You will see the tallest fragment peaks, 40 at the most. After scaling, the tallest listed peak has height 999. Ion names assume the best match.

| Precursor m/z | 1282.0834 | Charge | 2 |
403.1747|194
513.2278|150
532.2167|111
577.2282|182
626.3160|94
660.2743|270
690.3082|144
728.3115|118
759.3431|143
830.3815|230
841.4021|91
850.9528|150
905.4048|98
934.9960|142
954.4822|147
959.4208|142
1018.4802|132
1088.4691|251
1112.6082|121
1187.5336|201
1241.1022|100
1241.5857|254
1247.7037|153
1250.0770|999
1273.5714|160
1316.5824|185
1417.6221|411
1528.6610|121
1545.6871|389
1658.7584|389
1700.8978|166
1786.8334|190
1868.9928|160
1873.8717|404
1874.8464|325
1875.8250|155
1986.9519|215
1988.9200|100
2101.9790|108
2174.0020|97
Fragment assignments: 403.17 (y2 +C[Nethylmaleimide]R), 532.22 (y3 +E), 660.27 (y4 +Q), 759.34 (y5 +V), 830.38 (y6 +A), 959.42 (y7 +E), 1088.47 (y8 +E), 1187.53 (y9 +V), 1316.58 (y10 +E), 1417.62 (y11 +T), 1545.69 (y12 +Q), 1658.76 (y13 +L), 1786.83 (y14 +Q), 1873.87 (y15 +S), 1986.95 (y16 +L), 2101.98 (y17 +D), 577.23 (b5), 690.31 (b6 +L), 905.40 (b8 +SQ), 1018.48 (b9 +L), 1528.66 (y12-NH3), 513.23 (b5-CH4SO), 626.32 (b6-CH4SO), 841.40 (b8-CH4SO), 954.48 (b9-CH4SO), 1250.08 (prec-CH4SO 2+), 1273.57 (prec-NH3 2+)
Candidates:
1. KM[Oxidation]DADLSQLQTEVEEAVQEC[Nethylmaleimide]R (confidence 99%)
Modified residues: oxidation on M2 and N-ethylmaleimide on C20
Formula: C104H171N29O42S2
Theoretical neutral mass: 2562.1578 Da
Share of listed intensity explained: 75%
Bonds covered: 16 of 20
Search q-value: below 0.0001
Neutral mass: 2562.152 Da
Residues whose order the peaks leave open: K1-A4, C20-R21

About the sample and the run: Taxonomy: Rattus norvegicus. Study of how hyperglycemia affects heart sensitivity to ischemia-reperfusion. Isolated rat hearts were perfused ex vivo with normoglycemic or hyperglycemic Krebs-Henseleit buffer and submitted to ischemia-reperfusion, and cardiac mitochondria were analysed by label-free shotgun proteomics. Recorded for this sample: material: cardiac mitochondria; treatment: ex vivo ischemia-reperfusion; medium: hyperglycemic Krebs-Henseleit buffer. The protease here was trypsin. MS/MS acquired on Q Exactive HF.